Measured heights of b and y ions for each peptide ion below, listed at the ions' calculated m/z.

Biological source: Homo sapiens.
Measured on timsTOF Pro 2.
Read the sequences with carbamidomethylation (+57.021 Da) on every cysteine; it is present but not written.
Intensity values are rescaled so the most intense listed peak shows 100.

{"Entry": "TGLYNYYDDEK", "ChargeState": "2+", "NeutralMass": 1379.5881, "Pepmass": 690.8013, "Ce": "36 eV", "productMz": [272.160, 391.182, 435.224, 506.209, 669.273, 712.330, 832.336, 946.379, 1109.442, 1222.526, 1279.548], "RelativeIntensity": [85, 98, 88, 85, 68, 98, 55, 62, 87, 100, 62], "assignment": ["b3", "y3", "b4", "y4", "y5", "b6", "y6", "y7", "y8", "y9", "y10"]}

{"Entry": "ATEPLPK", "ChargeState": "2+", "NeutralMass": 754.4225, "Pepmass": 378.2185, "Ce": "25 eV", "productMz": [244.166, 357.250, 454.302, 583.345, 684.393], "RelativeIntensity": [63, 82, 100, 94, 79], "assignment": ["y2", "y3", "y4", "y5", "y6"]}

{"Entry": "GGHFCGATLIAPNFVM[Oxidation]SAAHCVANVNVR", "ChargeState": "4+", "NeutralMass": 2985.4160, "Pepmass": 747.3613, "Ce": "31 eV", "productMz": [252.109, 394.661, 451.203, 507.745, 534.772, 543.263, 559.208, 570.291, 591.790, 601.342, 605.809, 649.325, 672.379, 687.267, 772.377, 788.314, 845.911, 901.398, 902.933, 951.459, 986.978, 1014.483, 1043.520, 1085.520], "RelativeIntensity": [69, 62, 68, 76, 46, 76, 44, 53, 80, 41, 43, 48, 59, 31, 68, 56, 11, 64, 38, 100, 41, 22, 38, 59], "assignment": ["b3", "b8++", "b9++", "b10++", "y9++", "b11++", "b5", "y10++", "b12++", "y5", "y11++", "y12++", "y6", "b7", "y14++", "b8", "y15++", "b9", "y16++", "y17++", "y18++", "b10", "y19++", "b11"]}

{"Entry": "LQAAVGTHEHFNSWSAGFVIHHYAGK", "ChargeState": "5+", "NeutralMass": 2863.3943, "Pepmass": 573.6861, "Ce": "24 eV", "productMz": [204.134, 384.224, 413.222, 438.235, 462.756, 564.801, 575.294, 600.320, 643.836, 696.836, 736.875, 778.421, 780.391, 825.437, 837.413, 897.421], "RelativeIntensity": [83, 97, 100, 44, 73, 81, 55, 74, 79, 63, 57, 85, 66, 58, 39, 63], "assignment": ["y2", "b4", "y7++", "y4", "y8++", "y10++", "y5", "y11++", "y12++", "b13++", "y13++", "b8", "y14++", "y7", "y15++", "b17++"]}

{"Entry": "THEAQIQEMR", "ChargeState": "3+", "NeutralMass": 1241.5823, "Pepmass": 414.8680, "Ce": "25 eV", "productMz": [239.114, 306.159, 368.156, 435.202, 439.194, 563.261, 567.252, 676.345, 680.336], "RelativeIntensity": [35, 27, 61, 89, 70, 68, 100, 51, 52], "assignment": ["b2", "y2", "b3", "y3", "b4", "y4", "b5", "y5", "b6"]}

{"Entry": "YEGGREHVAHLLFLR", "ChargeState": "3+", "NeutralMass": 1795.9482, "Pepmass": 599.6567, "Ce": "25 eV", "productMz": [415.183, 435.271, 500.236, 548.355, 568.765, 625.307, 661.440, 681.849, 798.498, 829.359, 869.536, 928.427, 999.464], "RelativeIntensity": [60, 65, 82, 77, 85, 100, 69, 47, 37, 77, 74, 70, 45], "assignment": ["b7++", "y3", "b9++", "y4", "b10++", "b11++", "y5", "b12++", "y6", "b7", "y7", "b8", "b9"]}

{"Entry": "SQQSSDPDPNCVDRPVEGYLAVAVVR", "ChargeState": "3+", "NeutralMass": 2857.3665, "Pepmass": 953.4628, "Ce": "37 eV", "productMz": [216.098, 518.221, 633.247, 714.920, 772.433, 942.380, 1065.044, 1113.570, 1214.600, 1258.116, 1272.731, 1322.145], "RelativeIntensity": [74, 64, 22, 100, 68, 53, 68, 48, 18, 78, 93, 43], "assignment": ["b2", "b5", "b6", "y13++", "y14++", "b9", "y19++", "y20++", "y22++", "y23++", "y12", "y24++"]}

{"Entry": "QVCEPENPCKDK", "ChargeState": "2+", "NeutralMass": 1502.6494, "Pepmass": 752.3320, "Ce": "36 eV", "productMz": [517.208, 647.318, 743.303, 987.456, 1116.499, 1276.530], "RelativeIntensity": [60, 89, 100, 66, 69, 36], "assignment": ["b4", "y5", "b6", "y8", "y9", "y10"]}

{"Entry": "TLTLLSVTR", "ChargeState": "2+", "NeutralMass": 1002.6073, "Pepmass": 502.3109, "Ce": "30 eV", "productMz": [375.235, 462.267, 575.351, 688.435, 789.483], "RelativeIntensity": [31, 30, 35, 43, 100], "assignment": ["y3", "y4", "y5", "y6", "y7"]}

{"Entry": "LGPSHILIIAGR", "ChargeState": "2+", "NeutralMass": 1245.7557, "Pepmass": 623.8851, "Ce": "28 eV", "productMz": [303.178, 529.346, 605.341, 642.430, 718.425, 755.514, 892.573, 1015.630], "RelativeIntensity": [53, 100, 72, 79, 76, 51, 76, 59], "assignment": ["y3", "y5", "b6", "y6", "b7", "y7", "y8", "b10"]}

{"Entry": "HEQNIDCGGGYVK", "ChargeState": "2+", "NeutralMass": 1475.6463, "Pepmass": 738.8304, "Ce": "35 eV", "productMz": [267.109, 580.309, 622.294, 737.321, 740.340, 855.367, 897.352, 954.373, 968.451, 1068.416, 1082.494, 1210.552, 1231.480, 1339.595], "RelativeIntensity": [56, 69, 68, 59, 100, 34, 17, 6, 37, 25, 33, 27, 50, 44], "assignment": ["b2", "y6", "b5", "b6", "y7", "y8", "b7", "b8", "y9", "b10", "y10", "y11", "b11", "y12"]}

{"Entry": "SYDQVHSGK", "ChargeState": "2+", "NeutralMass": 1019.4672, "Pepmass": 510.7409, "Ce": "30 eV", "productMz": [291.166, 428.225, 527.294, 655.352, 770.379, 933.442], "RelativeIntensity": [65, 72, 66, 52, 100, 9], "assignment": ["y3", "y4", "y5", "y6", "y7", "y8"]}